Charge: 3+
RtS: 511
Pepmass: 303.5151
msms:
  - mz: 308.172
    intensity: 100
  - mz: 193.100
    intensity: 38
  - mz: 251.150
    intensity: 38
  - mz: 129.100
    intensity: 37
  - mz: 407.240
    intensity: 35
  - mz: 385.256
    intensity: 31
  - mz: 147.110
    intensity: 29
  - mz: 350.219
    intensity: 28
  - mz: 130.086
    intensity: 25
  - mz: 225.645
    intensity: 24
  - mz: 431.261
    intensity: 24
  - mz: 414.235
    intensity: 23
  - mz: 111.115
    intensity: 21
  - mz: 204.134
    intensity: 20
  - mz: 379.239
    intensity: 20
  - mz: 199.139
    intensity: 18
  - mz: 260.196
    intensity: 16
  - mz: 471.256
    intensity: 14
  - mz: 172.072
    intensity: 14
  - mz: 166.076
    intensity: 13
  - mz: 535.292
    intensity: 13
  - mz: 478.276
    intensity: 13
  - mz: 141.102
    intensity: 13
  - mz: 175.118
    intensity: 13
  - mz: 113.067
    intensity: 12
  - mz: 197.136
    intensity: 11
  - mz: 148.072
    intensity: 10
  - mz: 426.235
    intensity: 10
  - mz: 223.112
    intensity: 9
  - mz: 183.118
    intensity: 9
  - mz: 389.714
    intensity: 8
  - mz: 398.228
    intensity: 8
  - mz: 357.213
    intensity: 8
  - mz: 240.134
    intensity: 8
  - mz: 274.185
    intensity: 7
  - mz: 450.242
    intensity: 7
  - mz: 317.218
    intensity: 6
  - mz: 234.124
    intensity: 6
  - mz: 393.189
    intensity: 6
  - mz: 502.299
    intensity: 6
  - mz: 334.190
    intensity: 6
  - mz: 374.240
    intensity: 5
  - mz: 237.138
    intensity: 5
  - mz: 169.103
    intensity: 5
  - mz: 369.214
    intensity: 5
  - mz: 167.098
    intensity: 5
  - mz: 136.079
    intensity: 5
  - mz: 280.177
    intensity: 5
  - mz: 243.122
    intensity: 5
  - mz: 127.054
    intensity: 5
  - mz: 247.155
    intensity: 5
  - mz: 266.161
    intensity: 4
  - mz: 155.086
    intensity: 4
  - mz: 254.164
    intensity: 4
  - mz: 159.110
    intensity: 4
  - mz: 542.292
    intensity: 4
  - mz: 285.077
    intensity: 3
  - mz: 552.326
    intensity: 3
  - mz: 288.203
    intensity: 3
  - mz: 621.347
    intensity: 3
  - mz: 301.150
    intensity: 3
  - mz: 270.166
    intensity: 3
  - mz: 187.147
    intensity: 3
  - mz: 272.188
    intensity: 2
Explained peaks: 260.196 is y2 +LK, 374.240 is y3 +N, 431.261 is y4 +G, 502.299 is y5 +A, 398.228 is y7++ +H(cam)V, 308.172 is b2 +LH(cam), 407.240 is b3 +V, 478.276 is b4 +A, 130.086 is y1-NH3, 357.213 is y3-NH3, 414.235 is y4-NH3, 389.714 is y7-NH3++, 280.177 is a2
Top hit: LH(cam)VAGNLK
Chance of being right: 45%
Next best: (cam)-LHVAGNLK (confidence 10%); anything else (confidence 45%)
Precursor neutral mass: 907.523 Da

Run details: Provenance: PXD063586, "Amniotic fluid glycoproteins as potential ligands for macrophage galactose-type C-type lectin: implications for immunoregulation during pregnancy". Origin (species): Homo sapiens. The sample: material: amniotic fluid. Proteins were cut into peptides with trypsin. Instrument = Orbitrap Exploris 480.